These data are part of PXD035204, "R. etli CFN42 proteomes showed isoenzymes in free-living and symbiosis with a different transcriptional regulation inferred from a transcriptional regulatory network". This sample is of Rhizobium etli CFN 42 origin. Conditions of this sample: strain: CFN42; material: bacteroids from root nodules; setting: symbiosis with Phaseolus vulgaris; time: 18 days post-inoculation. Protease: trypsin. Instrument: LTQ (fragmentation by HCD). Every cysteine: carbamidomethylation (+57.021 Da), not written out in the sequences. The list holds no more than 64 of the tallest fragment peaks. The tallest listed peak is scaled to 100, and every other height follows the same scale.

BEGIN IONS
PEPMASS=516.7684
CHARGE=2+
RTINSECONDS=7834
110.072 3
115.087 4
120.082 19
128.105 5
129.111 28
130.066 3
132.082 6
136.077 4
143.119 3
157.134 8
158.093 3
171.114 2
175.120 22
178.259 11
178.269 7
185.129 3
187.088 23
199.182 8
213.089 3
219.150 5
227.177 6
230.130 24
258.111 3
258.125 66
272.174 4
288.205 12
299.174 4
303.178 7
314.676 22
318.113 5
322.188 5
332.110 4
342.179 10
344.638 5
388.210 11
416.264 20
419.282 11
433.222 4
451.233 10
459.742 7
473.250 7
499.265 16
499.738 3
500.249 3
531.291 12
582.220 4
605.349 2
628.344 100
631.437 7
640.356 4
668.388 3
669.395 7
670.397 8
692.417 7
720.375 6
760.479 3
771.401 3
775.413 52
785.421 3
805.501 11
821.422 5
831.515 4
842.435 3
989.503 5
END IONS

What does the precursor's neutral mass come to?
Result 1031.522 Da; calc: (m/z − 1.00728) × 2.

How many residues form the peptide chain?
It contains 9 residues.

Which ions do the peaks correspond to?
y1 +R (175.120), y3 +AG (303.178), y4 +I (416.264), y5 +D (531.291), y6 +P (628.344), y6++ (314.676), y7 +F (775.413), y7++ (388.210), b2 +AW (258.125), y1-NH3 (158.093), a2 (230.130), int(IA-CO) (157.134), int(IA) (185.129), int(PD) (213.089), Imm-F (120.082)

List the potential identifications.
#1 AWFPDIAGR [high]

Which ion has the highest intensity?
m/z: 628.344 | Ion: y6 | Description: the last 6 residues (PDIAGR), charge 1+

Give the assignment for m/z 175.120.
The ion observed at m/z 175.120 is y1. It represents the last residue (R), charge 1+.